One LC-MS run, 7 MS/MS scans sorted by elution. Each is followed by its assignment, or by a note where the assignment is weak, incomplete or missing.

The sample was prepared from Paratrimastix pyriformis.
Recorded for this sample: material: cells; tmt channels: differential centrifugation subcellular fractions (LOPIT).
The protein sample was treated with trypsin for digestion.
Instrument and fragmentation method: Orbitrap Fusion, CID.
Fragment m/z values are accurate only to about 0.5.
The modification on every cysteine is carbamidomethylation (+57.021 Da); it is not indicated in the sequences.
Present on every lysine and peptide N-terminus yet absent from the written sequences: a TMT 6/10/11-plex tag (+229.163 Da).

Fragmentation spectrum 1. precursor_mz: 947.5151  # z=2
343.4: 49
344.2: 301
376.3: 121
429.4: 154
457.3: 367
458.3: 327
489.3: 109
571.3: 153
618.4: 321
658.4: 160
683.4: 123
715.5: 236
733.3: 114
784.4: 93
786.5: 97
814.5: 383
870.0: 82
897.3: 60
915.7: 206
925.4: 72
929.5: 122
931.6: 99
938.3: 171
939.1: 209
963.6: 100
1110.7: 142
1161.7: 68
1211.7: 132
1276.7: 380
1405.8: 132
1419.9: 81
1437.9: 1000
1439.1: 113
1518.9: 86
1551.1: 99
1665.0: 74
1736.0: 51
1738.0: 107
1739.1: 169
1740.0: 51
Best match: NLPETFTEDQ(+0.98)LK 99%
Peak labels:
| m/z | ion |
|---|---|
| 344.2 | b1 |
| 376.3 | y1 |
| 429.4 | a2 |
| 457.3 | b2 |
| 489.3 | y2 |
| 618.4 | y3 |
| 683.4 | b4 |
| 715.5 | y4-H2O |
| 733.3 | y4 |
| 784.4 | b5 |
| 931.6 | b6 |
| 938.3 | p-H2O^2 |
| 963.6 | y6 |
| 1110.7 | y7 |
| 1161.7 | b8 |
| 1211.7 | y8 |
| 1276.7 | b9 |
| 1405.8 | b10 |
| 1419.9 | y10-H2O |
| 1437.9 | y10 |
| 1439.1 | y10+i |
| 1518.9 | b11 |
| 1551.1 | y11 |

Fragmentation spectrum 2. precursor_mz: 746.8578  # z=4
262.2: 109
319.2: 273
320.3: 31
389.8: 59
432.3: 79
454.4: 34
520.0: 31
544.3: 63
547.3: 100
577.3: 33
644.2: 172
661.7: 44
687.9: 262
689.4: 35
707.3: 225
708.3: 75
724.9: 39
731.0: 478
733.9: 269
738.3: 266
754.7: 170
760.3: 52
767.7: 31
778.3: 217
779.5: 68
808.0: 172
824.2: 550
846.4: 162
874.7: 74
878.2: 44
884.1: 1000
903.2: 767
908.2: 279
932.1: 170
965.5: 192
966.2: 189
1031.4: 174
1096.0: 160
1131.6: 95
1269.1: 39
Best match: VPGPVVECDVDHIPADM(+15.99)EACDIGSR picked at isotope +1 90%
Peak labels:
| m/z | ion |
|---|---|
| 262.2 | y2 |
| 319.2 | y3 |
| 432.3 | y4 |
| 547.3 | y5 |
| 689.4 | y6-H2O |
| 707.3 | y6 |
| 708.3 | y6+i |
| 760.3 | y7-H2O |
| 767.7 | b12^2 |
| 778.3 | y7 |
| 779.5 | y7+i |
| 824.2 | b13^2 |
| 908.2 | b15^2 |
| 965.5 | b16^2 |

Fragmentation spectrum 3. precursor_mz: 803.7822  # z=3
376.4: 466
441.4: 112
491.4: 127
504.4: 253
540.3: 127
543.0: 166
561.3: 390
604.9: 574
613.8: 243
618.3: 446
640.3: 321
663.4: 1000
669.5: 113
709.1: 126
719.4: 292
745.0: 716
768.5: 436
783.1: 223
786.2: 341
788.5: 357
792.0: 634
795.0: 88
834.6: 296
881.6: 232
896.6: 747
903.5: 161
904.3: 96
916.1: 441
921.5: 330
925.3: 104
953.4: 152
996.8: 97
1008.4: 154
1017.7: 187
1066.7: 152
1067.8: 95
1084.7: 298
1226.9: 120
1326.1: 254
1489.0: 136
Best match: LNVLVLDTEVYSN(+0.98)TGGQK 98%
Peak labels:
| m/z | ion |
|---|---|
| 376.4 | y1 |
| 441.4 | b6^2 |
| 504.4 | y2 |
| 543.0 | y8^2 |
| 561.3 | y3 |
| 604.9 | b9-H2O^2 |
| 613.8 | b9^2 |
| 618.3 | y4 |
| 663.4 | b10^2 |
| 669.5 | b4 |
| 719.4 | y5 |
| 745.0 | b11^2 |
| 768.5 | b5 |
| 788.5 | b12^2 |
| 834.6 | y6 |
| 881.6 | b6 |
| 896.6 | b14^2 |
| 903.5 | y7-H2O |
| 904.3 | y7-H2O+i |
| 916.1 | b15-H2O^2 |
| 921.5 | y7 |
| 925.3 | b15^2 |
| 953.4 | b16^2 |
| 1017.7 | b17^2 |
| 1084.7 | y8 |
| 1226.9 | b9 |
| 1489.0 | b11 |

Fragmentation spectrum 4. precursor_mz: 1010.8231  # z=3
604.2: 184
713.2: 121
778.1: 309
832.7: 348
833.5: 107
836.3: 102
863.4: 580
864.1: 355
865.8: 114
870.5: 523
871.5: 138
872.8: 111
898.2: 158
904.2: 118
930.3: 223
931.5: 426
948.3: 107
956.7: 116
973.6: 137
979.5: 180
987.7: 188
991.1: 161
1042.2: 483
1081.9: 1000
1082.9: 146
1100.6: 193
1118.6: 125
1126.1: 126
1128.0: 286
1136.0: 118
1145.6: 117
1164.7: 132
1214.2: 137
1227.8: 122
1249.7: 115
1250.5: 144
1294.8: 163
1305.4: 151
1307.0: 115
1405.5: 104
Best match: VCTLNYGQEFGNLCTIVEVADQ(+0.98)NR 45%; else VCTLNYGQEFGNLCTIVEVADQN(+0.98)R 45%
The fragments leave the site open.
Peak labels, taking the likeliest candidate:
| m/z | ion |
|---|---|
| 604.2 | y5 |
| 832.7 | y7 |
| 833.5 | y7+i |
| 863.4 | b13^2 |
| 931.5 | y8 |
| 1145.6 | y10 |
| 1164.7 | y20^2 or b18^2 |
| 1214.2 | b19^2 |
| 1249.7 | b20^2 |
| 1294.8 | b9 |
| 1305.4 | y11 |

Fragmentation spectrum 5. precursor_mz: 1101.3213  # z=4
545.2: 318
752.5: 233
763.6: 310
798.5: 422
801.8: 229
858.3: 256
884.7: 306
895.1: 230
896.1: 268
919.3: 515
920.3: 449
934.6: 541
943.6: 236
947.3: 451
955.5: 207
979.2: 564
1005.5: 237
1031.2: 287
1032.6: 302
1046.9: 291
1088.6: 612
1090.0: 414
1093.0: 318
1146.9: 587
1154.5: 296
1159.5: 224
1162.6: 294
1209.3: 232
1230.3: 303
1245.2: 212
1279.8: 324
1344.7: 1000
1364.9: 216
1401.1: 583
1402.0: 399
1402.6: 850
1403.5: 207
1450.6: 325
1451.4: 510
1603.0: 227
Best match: TDCTLVIGANDIVNPDALDNPASPIANMPVIHAWEAK picked at isotope +1 35%; else TDCTLVIGANDIVNPDALDN(+0.98)PASPIANMPVIHAWEAK 25%; else TDCTLVIGANDIVNPDALDNPASPIAN(+0.98)MPVIHAWEAK 20%
Peak labels, taking the likeliest candidate:
| m/z | ion |
|---|---|
| 798.5 | y12^2 |
| 801.8 | y20^3 or b13^2 |
| 919.3 | b6 |
| 934.6 | y24^3 |
| 947.3 | y15^2 |
| 1031.2 | y17^2 |
| 1032.6 | b7 |
| 1279.8 | y9 |
| 1401.1 | y24^2 |
| 1450.6 | y25^2 |

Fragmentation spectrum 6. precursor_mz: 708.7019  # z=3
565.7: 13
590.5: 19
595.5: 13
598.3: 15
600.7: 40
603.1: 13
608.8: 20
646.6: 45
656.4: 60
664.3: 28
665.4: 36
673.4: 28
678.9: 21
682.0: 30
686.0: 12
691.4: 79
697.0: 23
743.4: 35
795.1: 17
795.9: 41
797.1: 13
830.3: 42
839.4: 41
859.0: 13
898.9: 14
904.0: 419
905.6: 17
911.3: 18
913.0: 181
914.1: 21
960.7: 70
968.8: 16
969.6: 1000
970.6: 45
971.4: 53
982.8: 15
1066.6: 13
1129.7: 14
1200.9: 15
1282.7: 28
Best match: LAEISPAAM(+15.99)AEFNSFLPA 90%
Peak labels:
| m/z | ion |
|---|---|
| 600.7 | b10^2 |
| 656.4 | b4 |
| 665.4 | b11^2 |
| 743.4 | b5 |
| 795.9 | b13^2 |
| 839.4 | b14^2 |
| 904.0 | b15-H2O^2 |
| 913.0 | b15^2 |
| 969.6 | b16^2 |

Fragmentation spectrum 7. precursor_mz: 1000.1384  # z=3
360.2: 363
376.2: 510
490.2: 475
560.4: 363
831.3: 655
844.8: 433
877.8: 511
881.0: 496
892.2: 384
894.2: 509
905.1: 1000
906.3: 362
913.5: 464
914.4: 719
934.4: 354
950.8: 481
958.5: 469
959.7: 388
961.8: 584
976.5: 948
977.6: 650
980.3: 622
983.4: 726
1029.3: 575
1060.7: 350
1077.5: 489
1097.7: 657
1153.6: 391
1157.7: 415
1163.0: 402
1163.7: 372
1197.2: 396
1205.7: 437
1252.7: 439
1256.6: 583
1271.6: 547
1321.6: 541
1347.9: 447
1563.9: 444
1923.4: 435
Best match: DVDQLIEDTSSMNMLTGLMDAEANR 90%
Peak labels:
| m/z | ion |
|---|---|
| 360.2 | y3 |
| 560.4 | y5 |
| 905.1 | b14^2 |
| 913.5 | b6 |
| 961.8 | b15^2 |
| 976.5 | y9 |
| 977.6 | y9+i |
| 1077.5 | y10 |
| 1153.6 | b19-H2O^2 |
| 1157.7 | b8 |
| 1163.0 | b19^2 |
| 1321.6 | y12 |
| 1563.9 | b12 |